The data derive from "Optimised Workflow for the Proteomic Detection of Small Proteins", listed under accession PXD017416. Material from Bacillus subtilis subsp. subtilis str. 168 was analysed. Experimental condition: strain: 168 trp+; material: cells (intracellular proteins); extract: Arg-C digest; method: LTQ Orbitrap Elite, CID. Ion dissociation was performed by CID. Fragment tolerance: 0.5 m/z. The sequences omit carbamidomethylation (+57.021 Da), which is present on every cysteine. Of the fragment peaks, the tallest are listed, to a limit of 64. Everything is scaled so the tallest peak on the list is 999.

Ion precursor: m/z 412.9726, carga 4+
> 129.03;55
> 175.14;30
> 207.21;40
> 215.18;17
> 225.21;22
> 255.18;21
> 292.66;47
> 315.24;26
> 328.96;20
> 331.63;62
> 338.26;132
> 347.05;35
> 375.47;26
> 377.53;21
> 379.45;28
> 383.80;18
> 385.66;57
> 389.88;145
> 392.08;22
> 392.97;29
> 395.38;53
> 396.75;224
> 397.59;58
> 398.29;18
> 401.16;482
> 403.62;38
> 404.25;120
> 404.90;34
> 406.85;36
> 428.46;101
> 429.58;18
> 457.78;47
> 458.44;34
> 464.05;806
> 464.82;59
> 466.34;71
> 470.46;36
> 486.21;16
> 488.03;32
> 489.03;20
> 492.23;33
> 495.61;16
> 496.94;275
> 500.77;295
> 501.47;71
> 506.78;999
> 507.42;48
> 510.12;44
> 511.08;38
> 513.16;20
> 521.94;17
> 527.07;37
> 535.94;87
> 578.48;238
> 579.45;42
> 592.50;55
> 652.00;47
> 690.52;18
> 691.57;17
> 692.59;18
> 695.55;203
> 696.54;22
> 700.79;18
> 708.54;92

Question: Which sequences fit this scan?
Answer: MKSFYHYLLKYR
P(correct): 99%
Alternative assignments: none

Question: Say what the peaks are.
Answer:
  175.14 y1
  338.26 y2
  428.46 y6^2
  496.94 y7^2
  578.48 y8^2
  652.00 y9^2
  695.55 y10^2
  464.05 y10^3
  506.78 y11^3
  535.94 b8^2
  592.50 b9^2
  500.77 y11-H2O^3

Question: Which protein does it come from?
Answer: UPF0346 protein YozE (yozE, O31864), residues 1 to 12.